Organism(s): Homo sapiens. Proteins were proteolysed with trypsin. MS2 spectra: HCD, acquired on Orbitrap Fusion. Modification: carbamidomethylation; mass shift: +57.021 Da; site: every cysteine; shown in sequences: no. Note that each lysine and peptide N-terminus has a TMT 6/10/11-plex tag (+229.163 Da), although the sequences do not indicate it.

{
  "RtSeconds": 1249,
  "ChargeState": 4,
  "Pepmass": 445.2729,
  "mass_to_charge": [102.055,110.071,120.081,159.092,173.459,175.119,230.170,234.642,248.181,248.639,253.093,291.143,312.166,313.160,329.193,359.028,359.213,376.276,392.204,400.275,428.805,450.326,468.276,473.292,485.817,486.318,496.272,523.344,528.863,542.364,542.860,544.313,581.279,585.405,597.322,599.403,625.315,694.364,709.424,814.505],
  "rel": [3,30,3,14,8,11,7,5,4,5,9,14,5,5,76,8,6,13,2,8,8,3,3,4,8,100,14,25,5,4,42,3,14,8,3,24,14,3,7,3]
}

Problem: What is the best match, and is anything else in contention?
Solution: GIVKDIIHDPGR
Assignment confidence: very strong, 99%

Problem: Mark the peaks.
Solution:
110.071  immonium H
175.119  y1
230.170  tag ion
253.093  internal HD
291.143  y5^2
312.166  y3-17
329.193  y3
400.275  b2
428.805  b4^2
473.292  internal KD
486.318  b5^2
542.860  b6^2
581.279  y5
599.403  b7^2
694.364  y6

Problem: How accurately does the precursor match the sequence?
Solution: A theoretical m/z of 445.2727 puts the error at +0.5 ppm.

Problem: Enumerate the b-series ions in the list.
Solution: b2, b4, b5, b6 and b7.

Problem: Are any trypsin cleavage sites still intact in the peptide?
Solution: Count: 1. Location: after K4.